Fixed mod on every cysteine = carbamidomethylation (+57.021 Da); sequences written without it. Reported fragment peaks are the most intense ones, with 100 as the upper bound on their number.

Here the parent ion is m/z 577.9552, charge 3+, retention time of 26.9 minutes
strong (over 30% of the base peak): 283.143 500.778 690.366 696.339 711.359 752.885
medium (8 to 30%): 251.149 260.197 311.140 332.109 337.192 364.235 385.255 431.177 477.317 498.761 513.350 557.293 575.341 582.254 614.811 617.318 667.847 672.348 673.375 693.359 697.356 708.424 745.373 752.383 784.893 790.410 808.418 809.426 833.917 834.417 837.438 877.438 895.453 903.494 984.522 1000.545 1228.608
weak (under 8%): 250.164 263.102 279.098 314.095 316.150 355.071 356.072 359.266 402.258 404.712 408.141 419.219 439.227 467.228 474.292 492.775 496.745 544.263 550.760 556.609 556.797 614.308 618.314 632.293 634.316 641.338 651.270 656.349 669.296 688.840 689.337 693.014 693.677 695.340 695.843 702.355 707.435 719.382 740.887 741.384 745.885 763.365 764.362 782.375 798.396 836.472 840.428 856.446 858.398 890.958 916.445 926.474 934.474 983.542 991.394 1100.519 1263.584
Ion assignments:
711.359 → y14++
283.143 → a2
617.318 → y12++
667.847 → y13++
784.893 → y15++
673.375 → y6
337.192 → y6++
311.140 → b2
402.258 → y3
702.355 → y14-H2O++
496.745 → y9++
656.349 → y6-NH3
Candidate peptides:
  YFSTGALFGDVGDARR (prob. 90%)
Modified residues: none
Molecular formula: C77H114N22O24
Monoisotopic mass: 1730.8376 Da
Matched intensity: 16%
Bonds covered: 7 of 15
Protein match: Luciferase-like monooxygenase family protein (MXAN_3937, Q1D5F6)
Location: 310-325
Stretches of unproven order: G5-L7, F8-D10, V11-D13, A14-R16
Another precursor seems to contribute: ILLYDEFEGHPLRK (3+), giving y4 513.350, y6 707.435, y7 836.472, y8 983.542

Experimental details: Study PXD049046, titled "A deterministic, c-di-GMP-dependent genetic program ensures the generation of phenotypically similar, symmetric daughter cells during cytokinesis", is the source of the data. The biological source of the sample is Myxococcus xanthus. The study asks how the diguanylate cyclase DmxA is recruited to the cell division site in Myxococcus xanthus and how its cytokinesis-timed c-di-GMP burst yields phenotypically similar daughter cells. Proximity labelling with miniTurbo-tagged baits (DmxA, FtsK) versus an sfGFP-miniTurbo control was used in cephalexin-treated cells to find divisome partners. Sample conditions: material: cells; treatment: biotin 100 µM and cephalexin 35 µg/ml; time: 4 h; medium: 1% CTT liquid medium; extract: streptavidin enrichment of biotinylated proteins, on-bead tryptic digest. Proteolytic enzyme: trypsin. Tandem mass spectra were obtained on Orbitrap Exploris 480 by means of HCD fragmentation.